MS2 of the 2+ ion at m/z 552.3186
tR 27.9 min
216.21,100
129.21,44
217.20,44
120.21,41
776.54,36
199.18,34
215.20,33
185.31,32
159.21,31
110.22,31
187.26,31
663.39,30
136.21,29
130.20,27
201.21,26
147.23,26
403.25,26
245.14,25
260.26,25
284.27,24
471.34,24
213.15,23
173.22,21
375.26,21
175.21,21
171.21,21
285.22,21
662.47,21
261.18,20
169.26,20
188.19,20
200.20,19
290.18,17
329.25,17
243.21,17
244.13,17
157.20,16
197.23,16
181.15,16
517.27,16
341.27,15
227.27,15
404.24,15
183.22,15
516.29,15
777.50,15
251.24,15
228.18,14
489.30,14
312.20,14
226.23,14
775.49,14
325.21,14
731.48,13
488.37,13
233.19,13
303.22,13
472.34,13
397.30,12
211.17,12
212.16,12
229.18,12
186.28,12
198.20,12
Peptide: TNIISSDIIK (99%)
Modifications: none; Backbone bonds with an ion: 7 of 9; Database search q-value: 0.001; From protein: Myb-like protein X (LOC551646, A0A7M7MW77); Species: Apis mellifera; Measured neutral mass: 1102.623 Da; Order taken from the database: T1-N2
Peak labels: 129.21 y1-H2O | 147.23 y1 | 199.18 b2-NH3 | 216.21 b2 | 243.21 y2-NH3 | 260.26 y2 | 312.20 b3-NH3 | 329.25 b3 | 471.34 y4-NH3 | 488.37 y4 | 662.47 y6 | 731.48 b7 | 775.49 y7

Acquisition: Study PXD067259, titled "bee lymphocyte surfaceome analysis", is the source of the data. organism=Apis mellifera. Experimental condition: material: hemocytes; extract: cell-surface tryptic shaving peptides. Digestion enzyme: trypsin. Which instrument and fragmentation? Orbitrap Exploris 240 and HCD. Fragment tolerance: 0.5 m/z.